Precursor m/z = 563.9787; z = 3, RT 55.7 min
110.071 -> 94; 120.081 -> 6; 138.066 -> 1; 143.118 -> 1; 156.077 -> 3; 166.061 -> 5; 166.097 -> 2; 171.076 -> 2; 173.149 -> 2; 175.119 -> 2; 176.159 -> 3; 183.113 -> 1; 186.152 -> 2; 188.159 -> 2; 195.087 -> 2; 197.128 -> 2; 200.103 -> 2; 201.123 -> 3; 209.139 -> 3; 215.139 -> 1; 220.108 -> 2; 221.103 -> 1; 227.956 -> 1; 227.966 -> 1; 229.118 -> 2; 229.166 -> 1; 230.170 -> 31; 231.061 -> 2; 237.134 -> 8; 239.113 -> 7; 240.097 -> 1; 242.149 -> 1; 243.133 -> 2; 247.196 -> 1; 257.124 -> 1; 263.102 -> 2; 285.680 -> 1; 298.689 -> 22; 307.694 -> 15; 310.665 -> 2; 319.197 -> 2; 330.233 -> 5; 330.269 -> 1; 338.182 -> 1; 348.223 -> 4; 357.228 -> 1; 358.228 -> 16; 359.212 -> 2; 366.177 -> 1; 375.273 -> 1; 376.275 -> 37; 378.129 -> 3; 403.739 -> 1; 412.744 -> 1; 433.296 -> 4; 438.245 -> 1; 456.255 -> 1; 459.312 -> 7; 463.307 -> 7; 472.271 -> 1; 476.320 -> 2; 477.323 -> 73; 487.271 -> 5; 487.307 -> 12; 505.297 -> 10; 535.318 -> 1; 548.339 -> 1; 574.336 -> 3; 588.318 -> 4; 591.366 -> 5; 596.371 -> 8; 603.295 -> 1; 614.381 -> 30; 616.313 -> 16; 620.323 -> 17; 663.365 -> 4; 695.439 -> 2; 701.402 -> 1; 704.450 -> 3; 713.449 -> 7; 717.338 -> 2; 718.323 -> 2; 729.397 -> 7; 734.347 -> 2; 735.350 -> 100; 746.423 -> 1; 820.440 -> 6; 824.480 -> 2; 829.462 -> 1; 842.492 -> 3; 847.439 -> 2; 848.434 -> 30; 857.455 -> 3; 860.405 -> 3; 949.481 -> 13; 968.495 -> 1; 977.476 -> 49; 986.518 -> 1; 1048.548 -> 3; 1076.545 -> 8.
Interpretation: [TMT6plex]-QFDDLEVHTK[TMT6plex], very high, 99%
Mods: a TMT 6/10/11-plex tag on the N-terminus and a TMT 6/10/11-plex tag on K10
Chemical formula: C70[13C]8H122N16[15N]2O23
Bond coverage: 9 of 9
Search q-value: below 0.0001
Neutral mass: 1688.914 Da
Assignments:
* 110.07 = imm H
* 120.08 = imm F
* 201.12 = DL-CO internal
* 209.14 = VH-CO internal
* 215.14 = LE-CO internal
* 221.10 = HT-H2O internal
* 229.12 = DL internal
* 230.17 = tag ion
* 231.06 = DD internal
* 237.13 = VH internal
* 239.11 = HT internal
* 243.13 = LE internal
* 263.10 = FD internal
* 298.69 = y3-H2O²⁺
* 307.69 = y3²⁺
* 330.23 = a1
* 338.18 = VHT internal
* 348.22 = y4-H2O²⁺
* 357.23 = y4²⁺
* 358.23 = b1
* 366.18 = EVH internal
* 376.28 = y1
* 378.13 = FDD internal
* 412.74 = y5-H2O²⁺
* 459.31 = y2-H2O
* 477.32 = y2
* 505.30 = b2
* 596.37 = y3-H2O
* 603.30 = b3-NH3
* 614.38 = y3
* 620.32 = b3
* 695.44 = y4-H2O
* 713.45 = y4
* 717.34 = b4-H2O
* 718.32 = b4-NH3
* 735.35 = b4
* 820.44 = a5
* 824.48 = y5-H2O
* 842.49 = y5
* 848.43 = b5
* 949.48 = a6
* 977.48 = b6
* 1048.55 = a7
* 1076.55 = b7

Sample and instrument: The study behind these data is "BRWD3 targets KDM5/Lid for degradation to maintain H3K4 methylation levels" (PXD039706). The biological material was derived from Drosophila melanogaster. Digestion: trypsin. Instrument = Orbitrap Fusion; fragmentation = HCD.